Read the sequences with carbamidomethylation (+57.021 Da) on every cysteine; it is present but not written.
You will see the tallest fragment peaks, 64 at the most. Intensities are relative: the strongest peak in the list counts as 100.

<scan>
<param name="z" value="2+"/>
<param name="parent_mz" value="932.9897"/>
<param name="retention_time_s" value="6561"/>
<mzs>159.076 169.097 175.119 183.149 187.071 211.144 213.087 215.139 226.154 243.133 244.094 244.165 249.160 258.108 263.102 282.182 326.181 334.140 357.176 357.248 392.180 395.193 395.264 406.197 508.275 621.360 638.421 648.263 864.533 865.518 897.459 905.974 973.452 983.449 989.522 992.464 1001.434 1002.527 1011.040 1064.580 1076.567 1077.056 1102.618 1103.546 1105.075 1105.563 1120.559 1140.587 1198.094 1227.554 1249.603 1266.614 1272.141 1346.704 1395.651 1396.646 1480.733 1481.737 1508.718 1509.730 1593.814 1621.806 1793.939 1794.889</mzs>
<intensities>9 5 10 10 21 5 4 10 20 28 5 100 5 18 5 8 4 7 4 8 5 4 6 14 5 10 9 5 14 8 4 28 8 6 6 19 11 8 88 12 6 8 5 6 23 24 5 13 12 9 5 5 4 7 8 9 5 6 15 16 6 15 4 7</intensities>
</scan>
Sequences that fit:
1. IEYLDETHPEPALLPK [99%]
Modifications: none
Formula: C86H133N19O27
Calculated monoisotopic mass: 1863.9618 Da
Matched intensity: 43%
Backbone bonds with an ion: 8 of 15
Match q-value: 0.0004
Protein match: Maleylacetoacetate isomerase (maiA, Q1LRR0)
Residues: 72-87
Neutral mass: 1863.965 Da
Residues the ladder does not order: I1-E2, D5-E6, T7-E10, P11-A12, P15-K16
Ion assignments: 244.165 (y2) | 243.133 (b2) | 226.154 (y2-18) | 1509.730 (b13 isotope) | 1621.806 (b14) | 1508.718 (b13) | 406.197 (b3) | 621.360 (internal PEPALL) | 215.139 (a2) | 1396.646 (b12 isotope) | 1227.554 (b10) | 638.421 (y6) | 1395.651 (b12) | 282.182 (internal PAL) | 357.248 (y3) | 1346.704 (y12) | 1593.814 (a14) | 983.449 (b8-18) | 1481.737 (a13 isotope) | 395.264 (internal PALL) | 508.275 (internal PEPAL) | 392.180 (internal YLD) | 1480.733 (a13) | 1102.618 (y10) | 395.193 (internal PEPA)

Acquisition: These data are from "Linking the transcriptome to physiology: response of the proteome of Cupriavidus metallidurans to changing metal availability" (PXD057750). Origin (species): Cupriavidus metallidurans CH34. The peptides come from proteins digested with trypsin. The mass spectrometer used was Orbitrap Exploris 480, with HCD as the fragmentation method.